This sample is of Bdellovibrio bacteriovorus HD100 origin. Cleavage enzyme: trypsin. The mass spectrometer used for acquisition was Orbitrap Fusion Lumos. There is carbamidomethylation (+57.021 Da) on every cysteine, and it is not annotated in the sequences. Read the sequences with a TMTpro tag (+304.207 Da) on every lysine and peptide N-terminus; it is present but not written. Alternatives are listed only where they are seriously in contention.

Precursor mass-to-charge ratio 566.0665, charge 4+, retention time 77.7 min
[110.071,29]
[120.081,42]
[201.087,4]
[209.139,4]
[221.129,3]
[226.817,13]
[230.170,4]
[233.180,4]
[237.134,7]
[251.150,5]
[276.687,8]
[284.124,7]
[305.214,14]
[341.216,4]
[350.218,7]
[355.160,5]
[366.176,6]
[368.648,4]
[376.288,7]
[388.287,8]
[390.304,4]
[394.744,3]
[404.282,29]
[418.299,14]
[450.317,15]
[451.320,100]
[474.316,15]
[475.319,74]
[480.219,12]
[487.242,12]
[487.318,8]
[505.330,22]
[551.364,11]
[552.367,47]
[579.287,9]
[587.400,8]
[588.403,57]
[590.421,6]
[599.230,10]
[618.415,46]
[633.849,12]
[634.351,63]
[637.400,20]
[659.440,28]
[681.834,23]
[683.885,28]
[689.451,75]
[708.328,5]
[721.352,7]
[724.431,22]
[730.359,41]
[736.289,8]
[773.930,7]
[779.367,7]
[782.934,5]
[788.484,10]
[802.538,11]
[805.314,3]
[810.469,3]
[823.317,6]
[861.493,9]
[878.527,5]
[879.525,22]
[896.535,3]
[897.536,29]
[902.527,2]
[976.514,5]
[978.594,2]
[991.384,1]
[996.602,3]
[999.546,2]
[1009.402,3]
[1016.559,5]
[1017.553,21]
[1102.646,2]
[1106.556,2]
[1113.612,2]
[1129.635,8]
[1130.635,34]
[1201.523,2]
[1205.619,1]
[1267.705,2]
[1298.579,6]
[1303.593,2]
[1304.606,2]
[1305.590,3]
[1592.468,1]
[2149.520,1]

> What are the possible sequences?
ISLALPGEAEDHSWK
P(correct): 99%
Not ruled out: -

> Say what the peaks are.
- H immonium, 110.071
- internal-PGE, 284.124
- tag ion, 305.214
- internal-PGEA, 355.160
- a1, 390.304
- b1, 418.299
- y1, 451.320
- y10 3+, 487.242
- b2-H2O, 487.318
- b2, 505.330
- a3, 590.421
- internal-PGEAED, 599.230
- b3, 618.415
- y2, 637.400
- y9 2+, 681.834
- b4, 689.451
- y10-H2O 2+, 721.352
- y3, 724.431
- y10 2+, 730.359
- b5, 802.538
- y4, 861.493
- y5, 976.514
Likely also present: VALAENDLHVPTFTK, 4+, precursor 566.58. Ions: b2 475.319, y2 552.367, b3 588.403, b4 659.440, b5 788.484, y5 897.536, b6 902.527, y6 996.602, b7 1017.553, b8 1130.635